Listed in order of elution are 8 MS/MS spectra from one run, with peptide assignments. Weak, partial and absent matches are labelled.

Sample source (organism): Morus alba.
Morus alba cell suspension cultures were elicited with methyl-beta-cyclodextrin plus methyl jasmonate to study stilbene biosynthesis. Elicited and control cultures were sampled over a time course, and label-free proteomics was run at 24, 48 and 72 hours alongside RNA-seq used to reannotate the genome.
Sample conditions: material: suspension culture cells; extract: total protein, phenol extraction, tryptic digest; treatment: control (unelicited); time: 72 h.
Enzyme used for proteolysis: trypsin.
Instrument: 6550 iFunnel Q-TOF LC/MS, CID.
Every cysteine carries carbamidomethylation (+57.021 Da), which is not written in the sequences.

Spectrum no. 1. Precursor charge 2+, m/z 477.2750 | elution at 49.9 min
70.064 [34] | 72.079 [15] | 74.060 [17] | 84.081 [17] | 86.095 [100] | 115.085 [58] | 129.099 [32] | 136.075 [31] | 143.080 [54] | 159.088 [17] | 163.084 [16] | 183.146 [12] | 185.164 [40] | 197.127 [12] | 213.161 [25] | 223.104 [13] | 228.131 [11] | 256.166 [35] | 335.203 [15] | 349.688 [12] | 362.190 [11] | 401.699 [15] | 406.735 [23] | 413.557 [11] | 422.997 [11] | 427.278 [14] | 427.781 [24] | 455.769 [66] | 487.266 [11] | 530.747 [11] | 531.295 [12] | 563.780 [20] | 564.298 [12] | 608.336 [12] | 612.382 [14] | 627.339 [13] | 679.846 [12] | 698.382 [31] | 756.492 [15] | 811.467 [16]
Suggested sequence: no reliable match
Measured neutral mass: 952.535 Da

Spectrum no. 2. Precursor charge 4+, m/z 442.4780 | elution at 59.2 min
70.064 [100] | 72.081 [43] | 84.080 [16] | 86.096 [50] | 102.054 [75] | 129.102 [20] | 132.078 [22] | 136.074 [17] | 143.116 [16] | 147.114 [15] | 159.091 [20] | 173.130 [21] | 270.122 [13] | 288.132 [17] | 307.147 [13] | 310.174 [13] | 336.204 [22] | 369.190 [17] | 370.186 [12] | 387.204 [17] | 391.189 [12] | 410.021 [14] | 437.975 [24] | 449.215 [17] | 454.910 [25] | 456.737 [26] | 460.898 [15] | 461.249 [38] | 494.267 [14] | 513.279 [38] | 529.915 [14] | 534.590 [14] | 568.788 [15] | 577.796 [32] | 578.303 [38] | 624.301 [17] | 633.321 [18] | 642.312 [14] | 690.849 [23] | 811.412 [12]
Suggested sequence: no peptide assigned
Measured neutral mass: 1765.883 Da

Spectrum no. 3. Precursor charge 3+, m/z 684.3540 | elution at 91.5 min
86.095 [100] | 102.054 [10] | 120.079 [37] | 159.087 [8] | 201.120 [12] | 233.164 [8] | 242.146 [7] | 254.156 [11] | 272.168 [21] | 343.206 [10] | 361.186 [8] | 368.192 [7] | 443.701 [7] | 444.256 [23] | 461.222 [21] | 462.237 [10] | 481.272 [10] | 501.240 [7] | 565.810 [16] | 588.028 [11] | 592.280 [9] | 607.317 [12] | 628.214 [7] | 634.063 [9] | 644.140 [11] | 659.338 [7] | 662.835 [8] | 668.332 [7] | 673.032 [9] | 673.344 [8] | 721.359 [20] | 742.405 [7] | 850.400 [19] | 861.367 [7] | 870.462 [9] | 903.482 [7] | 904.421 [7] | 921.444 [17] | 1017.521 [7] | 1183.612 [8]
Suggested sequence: not identified
Measured neutral mass: 2050.040 Da

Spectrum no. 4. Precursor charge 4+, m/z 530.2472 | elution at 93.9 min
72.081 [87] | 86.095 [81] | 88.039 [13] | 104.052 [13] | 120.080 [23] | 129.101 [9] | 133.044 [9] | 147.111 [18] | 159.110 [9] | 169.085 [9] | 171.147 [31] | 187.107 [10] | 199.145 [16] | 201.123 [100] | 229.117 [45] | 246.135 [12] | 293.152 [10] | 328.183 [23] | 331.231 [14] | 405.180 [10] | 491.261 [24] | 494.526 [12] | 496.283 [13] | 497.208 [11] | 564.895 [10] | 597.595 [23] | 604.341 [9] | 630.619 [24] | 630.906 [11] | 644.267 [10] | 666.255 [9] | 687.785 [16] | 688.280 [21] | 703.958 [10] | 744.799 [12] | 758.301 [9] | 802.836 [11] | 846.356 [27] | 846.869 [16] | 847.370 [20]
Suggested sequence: DLVVSVMSAMGEEQICALK and a calcium ion in place of two protons (+37.947 Da), position not fixed by the fragments (0.90)
Measured neutral mass: 2116.960 Da
Fragment ions:
72.081 [87] imm V | 86.095 [81] imm L/I | 88.039 [13] a1 | 104.052 [13] imm M | 120.080 [23] ? | 129.101 [9] y1-H2O | 133.044 [9] ? | 147.111 [18] y1 | 159.110 [9] int. VS-CO | 169.085 [9] ? | 171.147 [31] ? | 187.107 [10] int. VS | 199.145 [16] ? | 201.123 [100] a2 | 229.117 [45] b2 | 246.135 [12] y4++ | 293.152 [10] ? | 328.183 [23] b3 | 331.231 [14] y3 | 405.180 [10] ? | 491.261 [24] y4 | 494.526 [12] ? | 496.283 [13] ? | 497.208 [11] ? | 564.895 [10] ? | 597.595 [23] ? | 604.341 [9] y5 | 630.619 [24] ? | 630.906 [11] ? | 644.267 [10] y11++ | 666.255 [9] ? | 687.785 [16] y12++ | 688.280 [21] y12++ 13C | 703.958 [10] ? | 744.799 [12] y13-NH3++ | 758.301 [9] ? | 802.836 [11] y14++ | 846.356 [27] y15++ | 846.869 [16] ? | 847.370 [20] ?

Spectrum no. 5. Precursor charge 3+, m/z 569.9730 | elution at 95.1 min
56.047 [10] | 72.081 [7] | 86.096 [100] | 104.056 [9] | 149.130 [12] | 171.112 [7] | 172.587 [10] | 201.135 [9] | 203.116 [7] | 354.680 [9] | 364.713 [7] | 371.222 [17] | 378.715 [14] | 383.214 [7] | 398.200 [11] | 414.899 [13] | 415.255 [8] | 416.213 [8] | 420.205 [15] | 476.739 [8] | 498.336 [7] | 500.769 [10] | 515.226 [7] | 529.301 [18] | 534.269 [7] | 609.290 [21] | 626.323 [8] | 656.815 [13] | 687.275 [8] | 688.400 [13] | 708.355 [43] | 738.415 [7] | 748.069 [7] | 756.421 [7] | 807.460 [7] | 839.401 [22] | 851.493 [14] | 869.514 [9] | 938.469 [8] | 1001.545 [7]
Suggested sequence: TVKEAVAAVPDNSKTR with a sodium ion in place of a proton (+21.982 Da); the site is not settled (0.40); else something unlisted (0.60)
Measured neutral mass: 1706.897 Da
Fragment ions:
56.047 [10] ? | 72.081 [7] imm V | 86.096 [100] ? | 104.056 [9] ? | 149.130 [12] ? | 171.112 [7] ? | 172.587 [10] ? | 201.135 [9] ? | 203.116 [7] ? | 354.680 [9] ? | 364.713 [7] ? | 371.222 [17] ? | 378.715 [14] ? | 383.214 [7] ? | 398.200 [11] ? | 414.899 [13] ? | 415.255 [8] ? | 416.213 [8] ? | 420.205 [15] y7++ | 476.739 [8] ? | 498.336 [7] ? | 500.769 [10] ? | 515.226 [7] ? | 529.301 [18] b5 | 534.269 [7] ? | 609.290 [21] ? | 626.323 [8] ? | 656.815 [13] ? | 687.275 [8] ? | 688.400 [13] ? | 708.355 [43] ? | 738.415 [7] ? | 748.069 [7] ? | 756.421 [7] ? | 807.460 [7] ? | 839.401 [22] y7 | 851.493 [14] ? | 869.514 [9] b9 | 938.469 [8] y8 | 1001.545 [7] ?

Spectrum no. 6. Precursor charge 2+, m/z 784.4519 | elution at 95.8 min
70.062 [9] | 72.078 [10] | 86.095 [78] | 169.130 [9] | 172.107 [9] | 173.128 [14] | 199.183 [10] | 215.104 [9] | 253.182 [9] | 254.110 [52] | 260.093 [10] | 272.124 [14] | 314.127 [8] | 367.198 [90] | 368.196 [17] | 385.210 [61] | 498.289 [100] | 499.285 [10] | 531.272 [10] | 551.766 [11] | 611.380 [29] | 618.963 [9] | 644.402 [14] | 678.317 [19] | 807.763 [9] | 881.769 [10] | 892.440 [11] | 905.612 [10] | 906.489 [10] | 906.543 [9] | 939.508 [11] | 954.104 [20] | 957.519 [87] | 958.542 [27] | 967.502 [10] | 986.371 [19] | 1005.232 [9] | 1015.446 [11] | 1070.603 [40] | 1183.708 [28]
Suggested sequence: [+27.9949]-GVSILLPTDVVIADK (0.35); else something unlisted (0.65)
Measured neutral mass: 1566.889 Da
Fragment ions:
70.062 [9] imm P | 72.078 [10] imm V | 86.095 [78] imm L/I | 169.130 [9] ? | 172.107 [9] ? | 173.128 [14] ? | 199.183 [10] ? | 215.104 [9] int. DV | 253.182 [9] ? | 254.110 [52] b3-H2O | 260.093 [10] ? | 272.124 [14] b3 | 314.127 [8] ? | 367.198 [90] b4-H2O | 368.196 [17] ? | 385.210 [61] b4 | 498.289 [100] b5 | 499.285 [10] ? | 531.272 [10] ? | 551.766 [11] ? | 611.380 [29] b6 | 618.963 [9] ? | 644.402 [14] y6 | 678.317 [19] ? | 807.763 [9] ? | 881.769 [10] ? | 892.440 [11] ? | 905.612 [10] ? | 906.489 [10] b9-H2O | 906.543 [9] ? | 939.508 [11] y9-H2O | 954.104 [20] ? | 957.519 [87] y9 | 958.542 [27] ? | 967.502 [10] ? | 986.371 [19] ? | 1005.232 [9] ? | 1015.446 [11] ? | 1070.603 [40] y10 | 1183.708 [28] y11

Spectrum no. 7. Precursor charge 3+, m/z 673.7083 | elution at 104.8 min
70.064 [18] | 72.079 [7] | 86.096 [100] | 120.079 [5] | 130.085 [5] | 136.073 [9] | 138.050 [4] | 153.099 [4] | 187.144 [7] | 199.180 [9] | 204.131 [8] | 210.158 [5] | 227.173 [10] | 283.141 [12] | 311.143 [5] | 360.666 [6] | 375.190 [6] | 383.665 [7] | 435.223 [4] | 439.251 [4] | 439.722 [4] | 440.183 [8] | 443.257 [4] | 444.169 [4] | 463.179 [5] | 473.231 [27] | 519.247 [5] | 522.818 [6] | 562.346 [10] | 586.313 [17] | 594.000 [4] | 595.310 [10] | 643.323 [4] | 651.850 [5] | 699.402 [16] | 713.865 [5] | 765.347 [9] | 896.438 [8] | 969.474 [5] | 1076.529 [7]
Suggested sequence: unknown
Measured neutral mass: 2018.103 Da

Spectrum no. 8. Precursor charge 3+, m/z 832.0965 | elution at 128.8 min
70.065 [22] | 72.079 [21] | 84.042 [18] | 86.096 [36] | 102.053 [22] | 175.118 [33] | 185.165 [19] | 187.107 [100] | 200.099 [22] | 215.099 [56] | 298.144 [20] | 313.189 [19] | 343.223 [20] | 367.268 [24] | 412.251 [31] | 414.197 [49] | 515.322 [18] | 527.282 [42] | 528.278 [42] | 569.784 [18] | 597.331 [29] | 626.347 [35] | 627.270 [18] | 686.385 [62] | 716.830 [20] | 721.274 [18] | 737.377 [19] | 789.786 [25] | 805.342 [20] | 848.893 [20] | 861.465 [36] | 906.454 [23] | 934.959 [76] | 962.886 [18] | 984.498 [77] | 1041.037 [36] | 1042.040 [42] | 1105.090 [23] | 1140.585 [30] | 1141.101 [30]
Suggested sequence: DVAQLVGFLATDAGEWINGQIVR + a sodium ion in place of a proton (+21.982 Da) (site open) (0.40); else something unlisted (0.60)
Measured neutral mass: 2493.268 Da
Fragment ions:
70.065 [22] ? | 72.079 [21] imm V | 84.042 [18] ? | 86.096 [36] imm L/I | 102.053 [22] imm E | 175.118 [33] y1 | 185.165 [19] ? | 187.107 [100] a2 | 200.099 [22] ? | 215.099 [56] b2 | 298.144 [20] ? | 313.189 [19] ? | 343.223 [20] ? | 367.268 [24] ? | 412.251 [31] int. VAQL | 414.197 [49] b4 | 515.322 [18] y4 | 527.282 [42] b5 | 528.278 [42] ? | 569.784 [18] ? | 597.331 [29] ? | 626.347 [35] b6 | 627.270 [18] ? | 686.385 [62] y6 | 716.830 [20] ? | 721.274 [18] ? | 737.377 [19] ? | 789.786 [25] ? | 805.342 [20] ? | 848.893 [20] ? | 861.465 [36] ? | 906.454 [23] y16++ | 934.959 [76] y17++ | 962.886 [18] ? | 984.498 [77] y18++ | 1041.037 [36] y19++ | 1042.040 [42] ? | 1105.090 [23] y20++ | 1140.585 [30] y21++ | 1141.101 [30] ?